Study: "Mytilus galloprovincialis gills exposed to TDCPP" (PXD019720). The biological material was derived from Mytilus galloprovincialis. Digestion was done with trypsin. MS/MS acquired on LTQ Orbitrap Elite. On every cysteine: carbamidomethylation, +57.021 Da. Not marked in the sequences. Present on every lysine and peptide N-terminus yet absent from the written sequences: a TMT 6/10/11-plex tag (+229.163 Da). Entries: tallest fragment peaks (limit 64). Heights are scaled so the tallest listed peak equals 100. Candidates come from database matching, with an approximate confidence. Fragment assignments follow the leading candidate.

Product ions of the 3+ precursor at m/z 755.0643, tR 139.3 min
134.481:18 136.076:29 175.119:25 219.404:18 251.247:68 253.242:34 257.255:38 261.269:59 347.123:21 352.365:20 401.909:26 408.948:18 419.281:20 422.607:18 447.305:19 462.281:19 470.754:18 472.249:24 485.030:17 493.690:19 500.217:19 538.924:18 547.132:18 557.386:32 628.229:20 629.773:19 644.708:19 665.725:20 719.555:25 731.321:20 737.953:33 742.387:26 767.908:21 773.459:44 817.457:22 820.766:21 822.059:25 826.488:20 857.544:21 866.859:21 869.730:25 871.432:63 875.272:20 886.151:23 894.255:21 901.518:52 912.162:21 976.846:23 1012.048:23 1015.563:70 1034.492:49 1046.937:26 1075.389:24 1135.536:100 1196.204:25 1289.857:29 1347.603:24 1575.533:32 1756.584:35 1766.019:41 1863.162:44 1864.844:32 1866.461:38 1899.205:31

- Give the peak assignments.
  136.076: Imm-Y, 175.119: y1, 557.386: b3, 742.387: y7, 773.459: b5, 871.432: y8, 901.518: b6, 1015.563: b7, 1034.492: y9, 1135.536: y10

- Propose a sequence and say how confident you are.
  TLLTDQNITYEEVNAGPR (secure)

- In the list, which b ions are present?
  b3, b5, b6 and b7.

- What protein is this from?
  glutathione transferase (MGAL_10B017881, A0A8B6DSG8), residues 18 to 35; it is shared, with other genes numbering 1.